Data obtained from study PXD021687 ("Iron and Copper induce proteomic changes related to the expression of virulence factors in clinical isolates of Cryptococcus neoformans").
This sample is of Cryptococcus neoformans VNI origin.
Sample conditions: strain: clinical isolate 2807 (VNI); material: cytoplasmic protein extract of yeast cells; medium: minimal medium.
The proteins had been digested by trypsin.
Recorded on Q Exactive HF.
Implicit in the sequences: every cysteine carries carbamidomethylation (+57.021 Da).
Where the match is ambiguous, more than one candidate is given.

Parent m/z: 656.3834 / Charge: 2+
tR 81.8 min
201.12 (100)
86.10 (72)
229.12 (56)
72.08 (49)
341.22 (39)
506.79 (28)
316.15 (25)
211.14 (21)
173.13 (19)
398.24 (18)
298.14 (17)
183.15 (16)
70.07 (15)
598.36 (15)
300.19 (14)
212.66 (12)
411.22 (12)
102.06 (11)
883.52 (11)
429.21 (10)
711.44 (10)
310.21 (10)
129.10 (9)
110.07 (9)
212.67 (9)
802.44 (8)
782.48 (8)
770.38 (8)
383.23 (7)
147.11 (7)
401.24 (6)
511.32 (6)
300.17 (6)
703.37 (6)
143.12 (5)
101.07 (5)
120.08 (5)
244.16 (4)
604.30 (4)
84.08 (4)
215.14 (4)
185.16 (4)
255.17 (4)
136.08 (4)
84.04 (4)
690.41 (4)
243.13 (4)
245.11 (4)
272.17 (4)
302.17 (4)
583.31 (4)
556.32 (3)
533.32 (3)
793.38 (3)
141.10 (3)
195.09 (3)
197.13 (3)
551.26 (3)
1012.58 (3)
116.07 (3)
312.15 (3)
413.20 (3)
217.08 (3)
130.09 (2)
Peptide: VESITALSIGPPK (0.90)
Modified residues: none; Theoretical neutral mass: 1310.7446 Da; Explained intensity: 67%; Bond coverage: 11 of 12; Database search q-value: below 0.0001; Neutral mass: 1310.752 Da; Stretches of unproven order: V1-E2
Fragment ions: 201.12 (a2); 86.10 (immonium L/I); 229.12 (b2); 72.08 (immonium V); 341.22 (y3); 316.15 (b3); 398.24 (y4); 298.14 (b3-H2O); 70.07 (immonium P); 598.36 (y6); 411.22 (b4-H2O); 102.06 (immonium E); 883.52 (y9); 711.44 (y7); 129.10 (y1-H2O); 782.48 (y8); 383.23 (y8-NH3 2+); 147.11 (y1); 511.32 (y5); 244.16 (y2); 84.08 (immonium K-NH3); 215.14 (int(IT)); 84.04 (immonium E-H2O); 302.17 (int(SIT)); 583.31 (b6-H2O); 533.32 (y11-H2O 2+); 197.13 (int(IT-H2O)); 217.08 (int(ES)); 130.09 (y1-NH3)